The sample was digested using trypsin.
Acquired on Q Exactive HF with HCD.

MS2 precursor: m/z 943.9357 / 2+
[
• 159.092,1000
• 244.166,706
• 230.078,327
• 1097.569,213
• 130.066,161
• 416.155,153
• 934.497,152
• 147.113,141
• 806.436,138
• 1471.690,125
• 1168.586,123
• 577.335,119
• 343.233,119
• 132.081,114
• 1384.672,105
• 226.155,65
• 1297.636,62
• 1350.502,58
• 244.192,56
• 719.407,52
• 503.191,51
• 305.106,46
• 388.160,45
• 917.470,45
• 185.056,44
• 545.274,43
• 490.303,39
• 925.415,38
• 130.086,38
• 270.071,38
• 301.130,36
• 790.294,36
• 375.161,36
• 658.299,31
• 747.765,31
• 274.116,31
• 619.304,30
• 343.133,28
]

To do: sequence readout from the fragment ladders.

Precursor m/z 943.9357 at 2+ works out to 1885.857 Da neutral mass.

y series | from C-terminus | start H2O + H+ (19.018):
y1 147.113: +128.095 = K
y2 244.166: +97.053 = P
y3 343.233: +99.067 = V
y4 490.303: +147.070 = F
y5 577.335: +87.032 = S
y7 719.407: +142.072 = possibly A + A
y8 806.436: +87.029 = S
y9 934.497: +128.061 = Q
y10 1097.569: +163.072 = Y
y11 1168.586: +71.017 = A
y12 1297.636: +129.050 = E
y13 1384.672: +87.036 = S
y14 1471.690: +87.018 = S
Step from the final y ion to the whole peptide (MH+): 415.17 = residues not identified by this step

Start at 1.007 (a proton) and follow the b series from the N-terminus:
b2 230.078: +229.071 = a gap that may be D + N (this step gives no order)
b3 416.155: +186.077 = W
b4 503.191: +87.036 = S
b? 790.294: +287.103 = residues not identified by this step

Result: (229.071 Da)WSSEAYQS(142.072 Da)SFVPK, incomplete where a mass is shown.

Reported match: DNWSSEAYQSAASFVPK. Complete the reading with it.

Gap 229.071 -> DN (229.070)
Gap 142.072 -> AA (142.074)
The whole peptide comes to 1885.848 Da, against 1885.857 measured.

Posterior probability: 99%
Marked peaks:
  159.09 Imm-W
  244.17 y(2)
  230.08 b(2)
  1097.57 y(10)
  416.16 b(3)
  934.50 y(9)
  147.11 y(1)
  806.44 y(8)
  1471.69 y(14)
  1168.59 y(11)
  577.34 y(5)
  343.23 y(3)
  1384.67 y(13)
  226.16 y(2)-H2O
  1297.64 y(12)
  719.41 y(7)
  503.19 b(4)
  388.16 a(3)
  917.47 y(9)-NH3
  490.30 y(4)
  130.09 y(1)-NH3
  301.13 int. NW
  790.29 b(7)
  274.12 int. WS